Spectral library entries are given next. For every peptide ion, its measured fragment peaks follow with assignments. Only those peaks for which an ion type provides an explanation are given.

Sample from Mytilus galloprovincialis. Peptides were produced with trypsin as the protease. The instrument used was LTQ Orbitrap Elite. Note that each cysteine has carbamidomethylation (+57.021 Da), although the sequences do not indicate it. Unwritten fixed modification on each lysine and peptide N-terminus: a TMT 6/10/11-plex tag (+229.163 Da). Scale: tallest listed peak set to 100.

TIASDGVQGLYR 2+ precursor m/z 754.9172
(101.071, 13) (Q immonium)
(136.076, 29) (Y immonium)
(158.093, 11) (y1-NH3)
(175.119, 38) (y1)
(230.170, 100) (whole tag)
(299.172, 9) (internal QGL)
(303.222, 17) (a1)
(321.156, 17) (y2-NH3)
(331.217, 30) (b1)
(338.183, 11) (y2)
(416.309, 5) (a2)
(434.241, 6) (y3-NH3)
(515.339, 16) (b3)
(717.396, 15) (b5)
(774.420, 45) (b6)
(792.436, 90) (y7)
(873.487, 10) (b7)
(994.491, 11) (y9)
(1058.561, 9) (b9)
(1065.530, 23) (y10)
(1178.607, 16) (y11)
Confidence: 99%

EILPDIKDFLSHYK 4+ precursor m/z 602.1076
(110.070, 63) (H immonium)
(120.081, 40) (F immonium)
(136.076, 12) (Y immonium)
(225.098, 12) (internal SH)
(230.170, 65) (whole tag)
(359.213, 28) (b1)
(376.276, 62) (y1)
(444.301, 12) (a2)
(472.296, 57) (b2)
(539.339, 100) (y2)
(585.380, 59) (b3)
(676.395, 15) (y3)
(763.433, 16) (y4)
(797.461, 47) (b5)
(1382.827, 64) (b8)
Confidence: 99%

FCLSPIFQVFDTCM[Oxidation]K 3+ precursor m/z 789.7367
(101.070, 12) (Q immonium)
(120.081, 80) (F immonium)
(183.150, 20) (internal PI-CO)
(211.144, 11) (internal PI)
(230.170, 50) (whole tag)
(276.134, 17) (internal FQ)
(376.276, 25) (y1)
(377.237, 18) (b1)
(459.314, 17) (y2-CH4SO)
(537.270, 69) (b2)
(619.342, 19) (y3-CH4SO)
(622.357, 24) (a3)
(650.354, 40) (b3)
(709.388, 15) (a4)
(719.375, 61) (b4-H2O)
(720.387, 38) (y4-CH4SO)
(737.387, 100) (b4)
(816.426, 9) (b5-H2O)
(834.439, 11) (b5)
(835.416, 30) (y5-CH4SO)
(919.529, 31) (a6)
(947.524, 68) (b6)
(1046.481, 14) (y6)
(1081.554, 16) (y7-CH4SO)
Confidence: 99%